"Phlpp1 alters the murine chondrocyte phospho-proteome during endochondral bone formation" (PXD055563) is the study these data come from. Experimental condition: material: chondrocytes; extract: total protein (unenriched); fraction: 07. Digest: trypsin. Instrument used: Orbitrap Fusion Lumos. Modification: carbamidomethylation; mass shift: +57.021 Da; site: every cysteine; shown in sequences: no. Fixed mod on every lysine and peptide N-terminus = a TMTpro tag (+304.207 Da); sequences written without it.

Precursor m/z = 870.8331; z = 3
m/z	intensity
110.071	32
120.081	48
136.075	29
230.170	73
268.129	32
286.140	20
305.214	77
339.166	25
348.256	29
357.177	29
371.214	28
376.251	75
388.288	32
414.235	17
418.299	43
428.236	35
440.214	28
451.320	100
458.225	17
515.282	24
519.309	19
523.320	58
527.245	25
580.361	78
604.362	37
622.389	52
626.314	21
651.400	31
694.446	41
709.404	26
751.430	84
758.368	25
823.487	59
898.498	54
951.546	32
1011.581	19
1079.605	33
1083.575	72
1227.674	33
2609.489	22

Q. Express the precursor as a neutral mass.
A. With 1.00728 as the proton mass, (m/z − 1.00728) × 3 = 2609.477 Da.

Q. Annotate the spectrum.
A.
* 451.320 = y(1) +K
* 580.361 = y(2) +E
* 709.404 = y(3) +E
* 376.251 = b(1) +A
* 523.320 = b(2) +F
* 622.389 = b(3) +V
* 751.430 = b(4) +E
* 898.498 = b(5) +F
* 1011.581 = b(6) +L
* 951.546 = b(11)^2+
* 348.256 = a(1)
* 120.081 = immonium F
* 305.214 = intact tag

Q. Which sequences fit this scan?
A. AFVEFLTDEIKEEK
Confidence: 0.99

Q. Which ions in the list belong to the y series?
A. y1, y2 and y3.

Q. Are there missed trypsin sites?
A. Yes, 1: after K11.

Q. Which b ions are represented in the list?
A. b1, b2, b3, b4, b5, b6 and b11.